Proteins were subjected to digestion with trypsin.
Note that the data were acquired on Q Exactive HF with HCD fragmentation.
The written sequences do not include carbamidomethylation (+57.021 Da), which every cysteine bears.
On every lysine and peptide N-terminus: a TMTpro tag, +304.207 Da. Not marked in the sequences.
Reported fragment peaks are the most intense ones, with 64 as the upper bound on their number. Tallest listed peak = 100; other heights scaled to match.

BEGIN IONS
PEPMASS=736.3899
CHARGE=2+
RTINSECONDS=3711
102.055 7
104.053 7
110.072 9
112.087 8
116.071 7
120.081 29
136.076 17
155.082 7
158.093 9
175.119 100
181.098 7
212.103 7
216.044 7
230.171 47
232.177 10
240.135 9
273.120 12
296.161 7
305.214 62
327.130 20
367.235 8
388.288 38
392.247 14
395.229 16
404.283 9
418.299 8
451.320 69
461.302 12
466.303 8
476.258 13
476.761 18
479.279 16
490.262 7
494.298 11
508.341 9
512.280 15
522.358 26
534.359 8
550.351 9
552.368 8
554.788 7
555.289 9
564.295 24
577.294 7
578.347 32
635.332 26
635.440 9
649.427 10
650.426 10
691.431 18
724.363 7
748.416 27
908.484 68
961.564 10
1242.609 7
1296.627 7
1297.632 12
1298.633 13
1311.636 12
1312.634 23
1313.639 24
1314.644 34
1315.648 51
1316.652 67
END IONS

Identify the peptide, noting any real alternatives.
- SGDAIFSSIDR [99%]

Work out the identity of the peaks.
112.087 = immonium R-NH3, 120.081 = immonium F, 158.093 = y1-NH3, 175.119 = y1, 273.120 = y2-NH3, 305.214 = intact tag, 392.247 = b1, 490.262 = y4, 564.295 = b3, 577.294 = y5, 635.332 = b4, 724.363 = y6, 748.416 = b5, 908.484 = y8

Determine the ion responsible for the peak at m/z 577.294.
mz=577.294; ion=y5; description=the last 5 residues (SSIDR), charge 1+

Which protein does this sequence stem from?
Trafficking protein particle complex subunit (TRAPPC3, F4K1U5), residues 8 to 18 (other genes whose proteins hold it: 1).